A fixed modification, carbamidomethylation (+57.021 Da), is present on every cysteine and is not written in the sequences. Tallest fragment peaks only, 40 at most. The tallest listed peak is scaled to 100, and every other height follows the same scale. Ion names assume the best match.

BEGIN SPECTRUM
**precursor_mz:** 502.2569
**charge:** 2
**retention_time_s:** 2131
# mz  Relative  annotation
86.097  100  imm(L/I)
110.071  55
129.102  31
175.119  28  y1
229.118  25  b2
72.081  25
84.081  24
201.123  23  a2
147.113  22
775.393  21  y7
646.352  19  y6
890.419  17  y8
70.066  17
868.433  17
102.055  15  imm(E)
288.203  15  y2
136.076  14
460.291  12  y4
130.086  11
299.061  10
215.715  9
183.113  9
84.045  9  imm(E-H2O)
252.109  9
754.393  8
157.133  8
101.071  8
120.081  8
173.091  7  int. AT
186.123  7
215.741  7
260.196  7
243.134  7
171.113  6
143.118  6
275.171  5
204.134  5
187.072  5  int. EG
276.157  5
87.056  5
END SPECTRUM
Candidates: {"IDEGEATLR": "99%"}
Theoretical neutral mass: 1002.4982 Da; Intensity explained: 46%; Measured neutral mass: 1002.499 Da; Order not fixed by the main ion series: G4-E5, A6-T7

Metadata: The proteins underwent trypsin digestion. Run on Q Exactive HF-X, fragmented with HCD.